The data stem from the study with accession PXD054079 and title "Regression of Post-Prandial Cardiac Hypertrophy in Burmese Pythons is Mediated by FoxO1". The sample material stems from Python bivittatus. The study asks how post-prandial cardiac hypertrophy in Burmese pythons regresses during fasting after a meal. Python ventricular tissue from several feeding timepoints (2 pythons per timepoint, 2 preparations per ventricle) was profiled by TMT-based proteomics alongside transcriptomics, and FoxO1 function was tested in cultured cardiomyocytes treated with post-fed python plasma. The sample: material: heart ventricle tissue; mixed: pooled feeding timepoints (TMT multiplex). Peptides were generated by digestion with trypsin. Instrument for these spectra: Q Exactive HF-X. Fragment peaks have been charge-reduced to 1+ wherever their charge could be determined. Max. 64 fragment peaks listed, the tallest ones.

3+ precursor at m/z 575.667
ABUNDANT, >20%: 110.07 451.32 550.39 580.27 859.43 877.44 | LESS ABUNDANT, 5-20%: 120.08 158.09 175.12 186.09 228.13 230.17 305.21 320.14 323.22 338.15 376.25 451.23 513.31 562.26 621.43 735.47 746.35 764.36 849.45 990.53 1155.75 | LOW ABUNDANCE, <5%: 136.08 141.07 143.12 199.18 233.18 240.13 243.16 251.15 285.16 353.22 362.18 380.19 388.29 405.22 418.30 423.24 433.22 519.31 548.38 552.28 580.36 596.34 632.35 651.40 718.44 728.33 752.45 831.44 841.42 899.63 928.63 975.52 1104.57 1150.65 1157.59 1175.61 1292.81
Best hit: EAHLEPSLLNAVK(tmtpro)
Estimated confidence: very high
Mods: a TMTpro tag on K13
Theoretical neutral mass: 1723.9793 Da
Bond coverage: 9 of 12
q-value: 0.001
Species: Python bivittatus
Observed mass: 1723.979 Da
Annotation: Imm-H (110.07), internal NA-CO (158.09), internal NA (186.09), internal LN (228.13), internal HL (251.15), internal NAV (285.16), tag ion (305.21), b3-H2O (320.14), b3 (338.15), internal HLE-H2O (362.18), internal HLE (380.19), a4 (423.24), b4-H2O (433.22), b4 (451.23), y1 (451.32), y2 (550.39), a5 (552.28), b5-H2O (562.26), b5 (580.27), internal PSLLNA (596.34), y3 (621.43), y4-NH3 (718.44), y4 (735.47), b7-H2O (746.35), b7 (764.36), a8 (849.45), b8-H2O (859.43), b8 (877.44), b9 (990.53), b10 (1104.57), b11-H2O (1157.59), b11 (1175.61)